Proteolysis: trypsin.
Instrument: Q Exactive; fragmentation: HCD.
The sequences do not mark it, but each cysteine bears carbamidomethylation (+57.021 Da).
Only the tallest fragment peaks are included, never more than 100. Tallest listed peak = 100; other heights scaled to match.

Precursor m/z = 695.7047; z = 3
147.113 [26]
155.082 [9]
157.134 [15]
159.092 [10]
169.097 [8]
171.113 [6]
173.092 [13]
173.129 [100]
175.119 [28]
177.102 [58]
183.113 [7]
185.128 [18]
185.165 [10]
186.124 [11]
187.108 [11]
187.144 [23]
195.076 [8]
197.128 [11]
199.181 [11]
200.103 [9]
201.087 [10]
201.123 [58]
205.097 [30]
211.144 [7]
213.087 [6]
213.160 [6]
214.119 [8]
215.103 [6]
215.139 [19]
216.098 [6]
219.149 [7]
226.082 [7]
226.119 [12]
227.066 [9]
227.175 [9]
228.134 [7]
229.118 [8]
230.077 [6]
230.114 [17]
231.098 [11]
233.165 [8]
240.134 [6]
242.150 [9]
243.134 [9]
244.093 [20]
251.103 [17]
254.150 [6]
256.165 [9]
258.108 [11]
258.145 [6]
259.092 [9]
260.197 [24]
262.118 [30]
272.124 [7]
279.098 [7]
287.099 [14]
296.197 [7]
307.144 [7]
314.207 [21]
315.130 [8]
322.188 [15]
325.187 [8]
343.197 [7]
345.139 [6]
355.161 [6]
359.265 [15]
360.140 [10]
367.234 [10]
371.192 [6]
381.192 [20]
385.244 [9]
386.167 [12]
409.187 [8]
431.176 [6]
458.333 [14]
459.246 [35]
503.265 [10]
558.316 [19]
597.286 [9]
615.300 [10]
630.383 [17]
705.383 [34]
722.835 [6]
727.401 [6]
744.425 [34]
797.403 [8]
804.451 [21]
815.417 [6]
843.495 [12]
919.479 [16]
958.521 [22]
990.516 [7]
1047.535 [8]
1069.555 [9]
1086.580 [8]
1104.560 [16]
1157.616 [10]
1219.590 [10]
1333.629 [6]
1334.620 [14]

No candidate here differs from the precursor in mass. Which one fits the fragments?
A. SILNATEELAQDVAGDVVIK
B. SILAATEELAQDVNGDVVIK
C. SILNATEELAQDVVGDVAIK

B. Match counts for b and y ions: 7 for A, 14 for B and 4 for C.

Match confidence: secure, 99%
Peak labels: a2 173.129, b2 201.123, y7 744.425, y1 147.113, y2 260.197, y9 958.521, b3 314.207, y6 630.383, y3 359.265, y4 458.333, internal NGD 287.099, y8 843.495, internal DVNG 386.167, internal TEE 360.140, y11 1157.616, b4-18 367.234, y10-17 1069.555, internal LAA 256.165, b4 385.244, internal AQD 315.130, b8-18 797.403, y10 1086.580, internal GDV 272.124, b2-18 183.113, b3-18 296.197, b8 815.417, internal ATEE 431.176, internal GDVV 371.192, y7-17 727.401